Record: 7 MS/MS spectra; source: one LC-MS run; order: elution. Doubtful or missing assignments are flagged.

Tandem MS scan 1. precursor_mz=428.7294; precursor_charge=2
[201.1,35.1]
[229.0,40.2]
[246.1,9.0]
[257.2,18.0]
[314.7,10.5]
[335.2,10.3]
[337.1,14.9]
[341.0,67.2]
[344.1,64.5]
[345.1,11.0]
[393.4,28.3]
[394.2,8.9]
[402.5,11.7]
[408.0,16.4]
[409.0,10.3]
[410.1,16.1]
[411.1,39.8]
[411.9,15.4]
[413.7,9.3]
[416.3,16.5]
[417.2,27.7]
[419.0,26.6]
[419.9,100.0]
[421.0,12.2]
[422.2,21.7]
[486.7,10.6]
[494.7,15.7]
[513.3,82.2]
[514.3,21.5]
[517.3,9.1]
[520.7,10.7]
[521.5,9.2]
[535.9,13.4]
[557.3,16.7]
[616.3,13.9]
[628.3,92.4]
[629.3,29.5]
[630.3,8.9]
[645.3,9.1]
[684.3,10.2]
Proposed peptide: DLDPAVAR
Conf.: moderate, 80%
Could also be: none in contention
Peak annotations: a(2)+ 201.1, b(2)+ 229.0, y(2)+ 246.1, y(5)++ 257.2, y(6)++ 314.7, b(3)+ 344.1, y(4)+ 416.3, prec-H2O++ 419.9, y(5)+ 513.3, y(5)+ M+1 514.3, y(6)+ 628.3, y(6)+ M+1 629.3

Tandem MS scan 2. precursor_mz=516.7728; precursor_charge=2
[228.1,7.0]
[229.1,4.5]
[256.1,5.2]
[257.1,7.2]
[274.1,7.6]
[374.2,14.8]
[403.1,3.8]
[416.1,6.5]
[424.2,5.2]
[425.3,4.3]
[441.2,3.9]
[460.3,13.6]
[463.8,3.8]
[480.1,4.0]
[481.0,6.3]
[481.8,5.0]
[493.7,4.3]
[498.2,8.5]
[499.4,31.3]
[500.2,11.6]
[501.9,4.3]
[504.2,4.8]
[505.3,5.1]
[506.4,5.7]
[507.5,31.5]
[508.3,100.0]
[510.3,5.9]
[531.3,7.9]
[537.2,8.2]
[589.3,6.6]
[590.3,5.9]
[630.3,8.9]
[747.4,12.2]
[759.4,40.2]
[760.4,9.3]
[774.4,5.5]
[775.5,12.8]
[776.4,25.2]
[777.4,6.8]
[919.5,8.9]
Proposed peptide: IC(cam)EVAAELK
Conf.: strong, 85%
Could also be: none in contention
Peak annotations: b(2)-H2O+ 256.1, b(2)+ 274.1, b(3)+ 403.1, y(4)+ or y(8)++ 460.3, prec-H2O++ 507.5, y(5)+ 531.3, y(6)+ 630.3, y(7)+ 759.4, y(7)+ M+1 760.4, y(8)+ 919.5

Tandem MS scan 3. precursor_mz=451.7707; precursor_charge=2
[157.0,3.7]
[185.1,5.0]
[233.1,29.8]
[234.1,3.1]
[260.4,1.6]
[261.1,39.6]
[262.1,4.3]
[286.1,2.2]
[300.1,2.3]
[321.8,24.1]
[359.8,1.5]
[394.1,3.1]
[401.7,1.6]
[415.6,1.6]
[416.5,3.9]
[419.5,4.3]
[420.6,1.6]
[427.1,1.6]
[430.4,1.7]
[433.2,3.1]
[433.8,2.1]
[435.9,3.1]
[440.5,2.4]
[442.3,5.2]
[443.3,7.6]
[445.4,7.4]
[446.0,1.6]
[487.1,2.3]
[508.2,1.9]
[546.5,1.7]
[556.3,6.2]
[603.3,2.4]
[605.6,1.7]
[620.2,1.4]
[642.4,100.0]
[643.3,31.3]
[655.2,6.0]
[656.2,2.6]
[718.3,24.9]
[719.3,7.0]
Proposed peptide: unidentified

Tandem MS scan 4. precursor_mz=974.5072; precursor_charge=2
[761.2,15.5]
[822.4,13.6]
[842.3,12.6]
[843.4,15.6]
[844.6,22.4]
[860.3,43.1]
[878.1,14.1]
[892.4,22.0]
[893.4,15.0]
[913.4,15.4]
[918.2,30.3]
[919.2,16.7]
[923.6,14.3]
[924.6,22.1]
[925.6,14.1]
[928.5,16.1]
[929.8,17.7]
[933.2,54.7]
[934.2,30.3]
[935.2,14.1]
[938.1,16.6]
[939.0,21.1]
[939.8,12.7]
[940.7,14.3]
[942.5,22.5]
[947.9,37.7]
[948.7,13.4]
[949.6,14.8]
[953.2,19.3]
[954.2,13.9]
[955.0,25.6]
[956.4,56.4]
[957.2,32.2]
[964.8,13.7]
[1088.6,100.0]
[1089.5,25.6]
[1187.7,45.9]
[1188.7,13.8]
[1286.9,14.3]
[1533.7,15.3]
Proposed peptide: EDAVSC(cam)VVPVSAIYTPLK
Conf.: strong, 90%
Could also be: none in contention
Peak annotations: b(7)+ 761.2, b(8)-H2O+ 842.3, b(8)+ 860.3, y(8)+ 892.4, y(8)+ M+1 893.4, y(10)+ 1088.6, y(10)+ M+1 1089.5, y(11)+ 1187.7, y(11)+ M+1 1188.7, y(14)+ 1533.7

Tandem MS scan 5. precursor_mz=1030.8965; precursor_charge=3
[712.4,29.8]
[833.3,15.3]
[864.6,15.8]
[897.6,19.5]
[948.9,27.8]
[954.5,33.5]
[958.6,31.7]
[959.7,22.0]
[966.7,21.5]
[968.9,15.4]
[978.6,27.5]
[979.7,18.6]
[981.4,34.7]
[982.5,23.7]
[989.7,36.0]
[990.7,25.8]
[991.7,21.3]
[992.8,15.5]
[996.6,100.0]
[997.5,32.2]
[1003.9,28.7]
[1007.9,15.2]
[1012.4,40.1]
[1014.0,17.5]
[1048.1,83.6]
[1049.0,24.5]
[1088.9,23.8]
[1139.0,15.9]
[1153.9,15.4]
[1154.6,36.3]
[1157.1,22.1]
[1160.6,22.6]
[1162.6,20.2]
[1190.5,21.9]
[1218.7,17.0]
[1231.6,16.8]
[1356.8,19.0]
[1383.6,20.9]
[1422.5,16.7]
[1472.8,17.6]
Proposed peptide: IASGLTQILVPAPVVGGSAQASDFVSTYITK
Conf.: weak, 60%
Could also be: none in contention
Peak annotations: y(6)+ 712.4, b(9)+ 897.6, y(8)+ 958.6, y(8)+ M+1 959.7, b(10)-H2O+ 978.6, b(10)-H2O+ M+1 979.7, b(10)+ 996.6, b(10)+ M+1 997.5, y(21)++ 1048.1, y(23)++ 1153.9, y(10)+ 1160.6, b(25)++ 1190.5, y(11)+ 1231.6, b(28)-H2O++ 1356.8, b(29)++ 1422.5, b(30)++ 1472.8

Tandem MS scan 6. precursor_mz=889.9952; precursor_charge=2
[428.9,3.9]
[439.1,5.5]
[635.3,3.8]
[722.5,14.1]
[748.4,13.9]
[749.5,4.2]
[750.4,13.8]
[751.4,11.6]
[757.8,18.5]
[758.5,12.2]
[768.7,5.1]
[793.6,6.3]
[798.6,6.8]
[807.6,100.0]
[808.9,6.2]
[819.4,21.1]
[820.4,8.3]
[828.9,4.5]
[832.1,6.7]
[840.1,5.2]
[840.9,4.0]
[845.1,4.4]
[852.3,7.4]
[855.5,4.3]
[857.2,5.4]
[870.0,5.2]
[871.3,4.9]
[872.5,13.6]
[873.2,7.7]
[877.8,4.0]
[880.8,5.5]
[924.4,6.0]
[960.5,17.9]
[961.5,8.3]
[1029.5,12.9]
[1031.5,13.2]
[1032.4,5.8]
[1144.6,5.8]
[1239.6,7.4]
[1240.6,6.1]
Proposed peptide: not identified

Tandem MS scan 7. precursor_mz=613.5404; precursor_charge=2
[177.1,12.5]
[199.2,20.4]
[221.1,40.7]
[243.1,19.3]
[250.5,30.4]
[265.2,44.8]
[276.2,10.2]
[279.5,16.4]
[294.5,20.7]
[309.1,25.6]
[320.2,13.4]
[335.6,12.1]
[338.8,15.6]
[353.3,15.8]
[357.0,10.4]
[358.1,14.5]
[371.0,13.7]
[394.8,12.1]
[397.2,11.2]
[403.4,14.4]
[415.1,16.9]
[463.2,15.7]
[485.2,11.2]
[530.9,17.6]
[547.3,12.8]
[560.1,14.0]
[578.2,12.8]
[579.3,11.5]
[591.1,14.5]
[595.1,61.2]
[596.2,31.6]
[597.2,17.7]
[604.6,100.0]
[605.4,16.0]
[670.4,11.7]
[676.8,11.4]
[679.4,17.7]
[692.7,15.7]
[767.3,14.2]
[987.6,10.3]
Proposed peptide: no confident match

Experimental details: Protease: trypsin. Acquired with CID fragmentation. Fragment m/z values are accurate only to about 0.5.